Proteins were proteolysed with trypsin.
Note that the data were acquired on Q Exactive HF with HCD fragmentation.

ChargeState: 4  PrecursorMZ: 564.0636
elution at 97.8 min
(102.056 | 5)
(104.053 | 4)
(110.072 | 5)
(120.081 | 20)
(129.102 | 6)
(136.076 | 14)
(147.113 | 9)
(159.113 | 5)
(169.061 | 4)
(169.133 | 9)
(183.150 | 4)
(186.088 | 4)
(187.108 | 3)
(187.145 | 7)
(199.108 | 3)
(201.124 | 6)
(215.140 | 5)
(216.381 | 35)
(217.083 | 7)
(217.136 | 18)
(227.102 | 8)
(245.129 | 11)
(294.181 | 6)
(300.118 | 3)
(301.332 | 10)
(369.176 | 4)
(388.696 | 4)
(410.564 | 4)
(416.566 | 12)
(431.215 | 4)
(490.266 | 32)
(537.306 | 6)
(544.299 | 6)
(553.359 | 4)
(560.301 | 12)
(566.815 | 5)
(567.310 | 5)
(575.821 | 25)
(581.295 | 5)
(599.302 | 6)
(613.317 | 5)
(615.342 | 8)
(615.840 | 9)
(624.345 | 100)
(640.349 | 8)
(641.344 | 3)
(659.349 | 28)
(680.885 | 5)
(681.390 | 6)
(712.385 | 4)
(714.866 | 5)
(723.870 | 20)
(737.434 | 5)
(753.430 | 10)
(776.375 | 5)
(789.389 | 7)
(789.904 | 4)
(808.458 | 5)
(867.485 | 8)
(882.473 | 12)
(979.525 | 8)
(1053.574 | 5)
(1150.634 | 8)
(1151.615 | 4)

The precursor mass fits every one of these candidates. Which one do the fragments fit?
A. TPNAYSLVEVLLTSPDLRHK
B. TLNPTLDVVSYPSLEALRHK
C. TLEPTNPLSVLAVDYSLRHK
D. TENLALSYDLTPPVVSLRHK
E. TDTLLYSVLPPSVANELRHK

TDTLLYSVLPPSVANELRHK, candidate E. b and y ion matches: 3 for A, 4 for B, 3 for C, 3 for D and 12 for E.

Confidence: 0.99
Annotated peaks:
  102.06 E immonium
  110.07 H immonium
  129.10 y1-H2O
  136.08 Y immonium
  147.11 y1
  217.08 b2
  300.12 b3-H2O
  416.57 y11 3+
  431.22 b4
  544.30 b5
  553.36 y4
  566.82 y10-H2O 2+
  567.31 y10-NH3 2+
  575.82 y10 2+
  615.34 y11-H2O 2+
  615.84 y11-NH3 2+
  624.35 y11 2+
  680.89 y12 2+
  681.39 y12 2+ iso1
  776.38 b7-H2O
  867.49 y7
  1053.57 y9
  1150.63 y10